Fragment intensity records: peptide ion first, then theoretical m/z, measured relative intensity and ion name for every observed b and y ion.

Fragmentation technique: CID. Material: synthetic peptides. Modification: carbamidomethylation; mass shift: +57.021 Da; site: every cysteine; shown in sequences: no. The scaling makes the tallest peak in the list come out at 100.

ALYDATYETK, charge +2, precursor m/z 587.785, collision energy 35
185.128 = 13% = b2
248.160 = 7% = y2
321.161 = 1% = y5(2+)
348.192 = 9% = b3
377.203 = 7% = y3
414.193 = 1% = y7(2+)
463.219 = 11% = b4
495.724 = 66% = y8(2+)
534.256 = 17% = b5
540.266 = 20% = y4
552.266 = 13% = y9(2+)
635.304 = 9% = b6
641.314 = 25% = y5
712.351 = 22% = y6
798.367 = 4% = b7
827.378 = 41% = y7
927.409 = 10% = b8
990.441 = 100% = y8
1028.457 = 6% = b9
1103.526 = 1% = y9

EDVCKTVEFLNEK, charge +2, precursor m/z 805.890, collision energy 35
245.077 = 2% = b2
276.155 = 5% = y2
344.145 = 3% = b3
367.163 = 1% = b6(2+)
390.198 = 18% = y3
390.200 = 18% = y6(2+)
416.697 = 1% = b7(2+)
481.218 = 1% = b8(2+)
490.258 = 6% = y8(2+)
503.282 = 15% = y4
504.176 = 12% = b4
554.306 = 5% = y9(2+)
554.753 = 5% = b9(2+)
611.295 = 1% = b10(2+)
632.271 = 6% = b5
634.321 = 36% = y10(2+)
650.351 = 47% = y5
668.316 = 1% = b11(2+)
683.855 = 100% = y11(2+)
732.837 = 5% = b12(2+)
733.319 = 12% = b6
741.369 = 25% = y12(2+)
779.393 = 44% = y6
832.387 = 8% = b7
878.462 = 37% = y7
961.430 = 26% = b8
979.509 = 81% = y8
1107.604 = 31% = y9
1108.498 = 25% = b9
1221.582 = 10% = b10
1267.635 = 12% = y10
1335.625 = 5% = b11
1366.703 = 1% = y11
1464.667 = 7% = b12
1481.730 = 1% = y12

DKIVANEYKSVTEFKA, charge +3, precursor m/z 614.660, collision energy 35
179.110 = 1% = b3(2+)
183.113 = 1% = y3(2+)
218.150 = 3% = y2
244.129 = 8% = b2
264.163 = 1% = b5(2+)
298.158 = 2% = y5(2+)
321.184 = 2% = b6(2+)
357.213 = 12% = b3
365.218 = 12% = y3
391.208 = 1% = y7(2+)
455.256 = 5% = y8(2+)
456.282 = 10% = b4
467.237 = 2% = b8(2+)
494.261 = 3% = y4
527.319 = 8% = b5
531.285 = 4% = b9(2+)
536.787 = 17% = y9(2+)
574.801 = 11% = b10(2+)
595.309 = 12% = y5
624.335 = 2% = b11(2+)
641.362 = 6% = b6
658.330 = 6% = y11(2+)
693.849 = 25% = y12(2+)
739.380 = 14% = b13(2+)
743.383 = 78% = y13(2+)
770.404 = 14% = b7
781.409 = 12% = y7
799.925 = 100% = y14(2+)
812.914 = 10% = b14(2+)
863.972 = 3% = y15(2+)
876.962 = 7% = b15(2+)
909.504 = 4% = y8
933.468 = 3% = b8
1061.563 = 1% = b9
1072.567 = 2% = y9
1148.595 = 1% = b10
1201.610 = 1% = y10
1247.663 = 1% = b11
1315.653 = 1% = y11
1477.753 = 1% = b13

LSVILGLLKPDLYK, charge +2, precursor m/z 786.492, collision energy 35
300.192 = 7% = b3
310.176 = 5% = y2
413.276 = 11% = b4
423.260 = 15% = y3
438.763 = 1% = y7(2+)
469.326 = 1% = b9(2+)
495.305 = 1% = y8(2+)
523.816 = 5% = y9(2+)
526.360 = 5% = b5
538.287 = 4% = y4
575.366 = 1% = b11(2+)
580.358 = 14% = y10(2+)
583.381 = 8% = b6
635.340 = 55% = y5
636.900 = 27% = y11(2+)
686.434 = 12% = y12(2+)
696.465 = 13% = b7
713.439 = 1% = b13(2+)
729.950 = 10% = y13(2+)
763.435 = 51% = y6
809.549 = 6% = b8
876.519 = 46% = y7
937.644 = 4% = b9
989.603 = 19% = y8
1034.697 = 1% = b10
1046.625 = 100% = y9
1149.724 = 21% = b11
1159.708 = 39% = y10
1262.808 = 8% = b12
1272.793 = 6% = y11
1371.861 = 1% = y12
1425.872 = 9% = b13
1458.893 = 1% = y13

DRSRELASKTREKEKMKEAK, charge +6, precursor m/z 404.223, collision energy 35
147.113 = 3% = y1
159.101 = 1% = y4(3+)
172.428 = 1% = b4(3+)
174.100 = 1% = y3(2+)
180.087 = 1% = b3(2+)
218.150 = 8% = y2
238.147 = 2% = y4(2+)
253.137 = 1% = b6(3+)
258.138 = 3% = b4(2+)
272.135 = 1% = b2
303.668 = 3% = y5(2+)
305.826 = 3% = b8(3+)
322.659 = 15% = b5(2+)
331.192 = 2% = y8(3+)
347.193 = 4% = y3
348.525 = 3% = b9(3+)
359.167 = 4% = b3
367.715 = 6% = y6(2+)
374.206 = 6% = y9(3+)
379.201 = 20% = b6(2+)
382.207 = 16% = b10(3+)
414.720 = 14% = b7(2+)
426.240 = 4% = y10(3+)
432.236 = 7% = y7(2+)
434.241 = 12% = b11(3+)
458.236 = 19% = b8(2+)
459.922 = 100% = y11(3+)
475.287 = 9% = y4
477.255 = 4% = b12(3+)
496.284 = 3% = y8(2+)
502.620 = 8% = y12(3+)
515.268 = 8% = b4
519.953 = 17% = b13(3+)
522.283 = 7% = b9(2+)
531.631 = 9% = y13(3+)
555.310 = 1% = y14(3+)
560.805 = 1% = y9(2+)
562.968 = 1% = b14(3+)
572.807 = 1% = b10(2+)
606.328 = 2% = y5
636.019 = 1% = y16(3+)
638.856 = 1% = y10(2+)
644.311 = 1% = b5
649.346 = 2% = b16(3+)
688.053 = 1% = y17(3+)
689.380 = 2% = y11(2+)
715.379 = 1% = b12(2+)
734.423 = 1% = y6
757.395 = 1% = b6
758.738 = 1% = b19(3+)
769.097 = 1% = y19(3+)
863.466 = 1% = y7
889.004 = 1% = y15(2+)